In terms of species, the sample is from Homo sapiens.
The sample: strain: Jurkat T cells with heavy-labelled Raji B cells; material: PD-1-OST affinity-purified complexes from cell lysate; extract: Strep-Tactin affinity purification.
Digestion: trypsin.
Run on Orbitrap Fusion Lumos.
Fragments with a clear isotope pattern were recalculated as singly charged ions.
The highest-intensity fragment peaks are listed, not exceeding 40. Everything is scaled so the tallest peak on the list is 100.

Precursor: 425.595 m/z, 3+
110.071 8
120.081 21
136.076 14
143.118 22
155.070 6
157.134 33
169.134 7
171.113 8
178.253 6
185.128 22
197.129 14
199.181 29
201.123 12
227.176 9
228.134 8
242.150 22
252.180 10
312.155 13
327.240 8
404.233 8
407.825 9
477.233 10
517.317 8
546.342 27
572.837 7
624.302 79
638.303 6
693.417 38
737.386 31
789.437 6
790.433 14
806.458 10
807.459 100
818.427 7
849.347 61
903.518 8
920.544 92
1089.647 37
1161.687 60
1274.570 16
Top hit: LAGIINFQR[+10.0083]PK[+8.0142] (prob. 0.99)
Mods: a heavy SILAC label on R9 and a heavy SILAC label on K11
Formula: C46[13C]12H97N11[15N]6O14
Calculated mass: 1273.7626 Da
Matched intensity: 60%
Backbone bonds with an ion: 8 of 10
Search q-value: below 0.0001
Protein: 26S proteasome non-ATPase regulatory subunit 12 (PSMD12, O00232)
Residues: 409-419
Annotated peaks: [(252.18, "y2"), (546.34, "y4"), (693.42, "y5"), (807.46, "y6"), (404.23, "y6^2+"), (920.54, "y7"), (517.32, "y8^2+"), (1161.69, "y10"), (185.13, "b2"), (242.15, "b3"), (790.43, "y6-NH3"), (903.52, "y7-NH3"), (572.84, "y10-NH3^2+"), (157.13, "a2"), (143.12, "GI-CO internal"), (171.11, "GI internal"), (199.18, "II-CO internal"), (227.18, "II internal"), (228.13, "IN internal"), (120.08, "imm(F)")]